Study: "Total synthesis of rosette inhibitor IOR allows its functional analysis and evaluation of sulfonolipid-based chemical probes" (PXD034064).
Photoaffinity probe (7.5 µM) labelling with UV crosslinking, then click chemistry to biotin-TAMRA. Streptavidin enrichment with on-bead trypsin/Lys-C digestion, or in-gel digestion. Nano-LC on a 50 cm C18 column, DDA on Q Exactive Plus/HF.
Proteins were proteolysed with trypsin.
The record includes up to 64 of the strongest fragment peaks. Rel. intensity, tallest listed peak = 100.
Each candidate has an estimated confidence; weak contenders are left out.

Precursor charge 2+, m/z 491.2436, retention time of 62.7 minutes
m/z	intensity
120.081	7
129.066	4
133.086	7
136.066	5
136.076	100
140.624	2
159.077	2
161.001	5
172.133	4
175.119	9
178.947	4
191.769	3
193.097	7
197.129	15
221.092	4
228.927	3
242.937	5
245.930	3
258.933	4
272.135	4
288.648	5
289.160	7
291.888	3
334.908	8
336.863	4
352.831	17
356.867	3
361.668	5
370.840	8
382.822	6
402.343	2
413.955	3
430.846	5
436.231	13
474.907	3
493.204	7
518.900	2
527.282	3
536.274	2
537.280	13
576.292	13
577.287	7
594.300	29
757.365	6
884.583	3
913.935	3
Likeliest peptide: [Gln->pyro-Glu]-QIYGTFNR
Confidence: 99%
Modifications: cyclisation to pyroglutamate on the N-terminus | Chemical formula: C45H64N12O13 | Mass error: +1.1 ppm | Backbone bonds with an ion: 6 of 7 | Precursor neutral mass: 980.473 Da | Order not fixed by the main ion series: Q1-I2
Fragment matches: imm(Y) (136.08) | y5 (594.30) | a2 (197.13) | y3 (436.23) | y5-H2O (576.29) | y4 (537.28) | y1 (175.12) | int YG-CO (193.10) | y2 (289.16) | imm(F) (120.08) | y6 (757.37) | y5-H2O++ (288.65) | int YG (221.09) | y2-NH3 (272.14) | int GT (159.08)